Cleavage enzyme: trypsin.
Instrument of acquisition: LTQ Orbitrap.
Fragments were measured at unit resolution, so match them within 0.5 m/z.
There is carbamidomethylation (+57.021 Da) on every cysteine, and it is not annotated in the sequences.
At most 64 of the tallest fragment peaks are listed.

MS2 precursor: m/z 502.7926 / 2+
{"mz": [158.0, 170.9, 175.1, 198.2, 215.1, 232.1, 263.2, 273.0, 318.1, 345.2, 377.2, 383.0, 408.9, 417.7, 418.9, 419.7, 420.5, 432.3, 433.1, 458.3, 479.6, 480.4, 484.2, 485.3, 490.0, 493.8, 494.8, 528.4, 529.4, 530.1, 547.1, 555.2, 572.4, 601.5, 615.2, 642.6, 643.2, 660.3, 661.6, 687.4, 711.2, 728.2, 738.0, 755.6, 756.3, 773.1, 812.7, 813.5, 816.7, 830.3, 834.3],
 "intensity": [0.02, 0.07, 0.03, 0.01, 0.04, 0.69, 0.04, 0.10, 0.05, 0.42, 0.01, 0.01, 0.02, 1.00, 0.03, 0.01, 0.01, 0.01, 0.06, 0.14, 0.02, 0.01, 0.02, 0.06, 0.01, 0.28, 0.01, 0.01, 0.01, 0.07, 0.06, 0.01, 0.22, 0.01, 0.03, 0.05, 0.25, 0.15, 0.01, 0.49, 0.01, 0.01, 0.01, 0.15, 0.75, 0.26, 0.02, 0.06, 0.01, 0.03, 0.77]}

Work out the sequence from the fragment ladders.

Neutral mass 1003.571 Da (precursor m/z 502.7926, 2+).

Start at 19.018 (water plus a proton) and follow the y series from the C-terminus:
y1 175.1: +156.1 = R
y2 232.1: +57.0 = G
y3 345.2: +113.1 = L/I
y4 458.3: +113.1 = L/I
y5 572.4: +114.1 = N
y6 687.4: +115.0 = D
y7 834.3: +146.9 = F
Subtract the last y ion from the whole peptide (MH+): 170.3 = tentatively A + V, or G + L/I, order unknown

b series (read from the N-terminus; start 1.007, a proton):
b2 170.9: +169.9 = tentatively A + V, or G + L/I, order unknown
b3 318.1: +147.2 = F
b4 433.1: +115.0 = D
b5 547.1: +114.0 = N
b6 660.3: +113.2 = L/I
b7 773.1: +112.8 = L/I
b8 830.3: +57.2 = G
Delta mass, final b ion to full peptide (MH+ minus water): 156.3 = R

Result: {169.9}FDNLLGR, incomplete where a mass is shown. L is written for L/I.

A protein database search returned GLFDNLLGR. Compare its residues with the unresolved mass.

169.9 = GL (calculated 170.106)
The peptide's calculated mass is 1003.545 Da.

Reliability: almost certain
Assignments:
417.7: y7^2
834.3: y7
756.3: b7-NH3
232.1: y2
687.4: y6
345.2: y3
493.8: precursor-H2O^2
773.1: b7
643.2: b6-NH3
572.4: y5
660.3: b6
458.3: y4
170.9: b2
530.1: b5-NH3
547.1: b5
433.1: b4
813.5: b8-NH3
318.1: b3
215.1: y2-NH3
175.1: y1
830.3: b8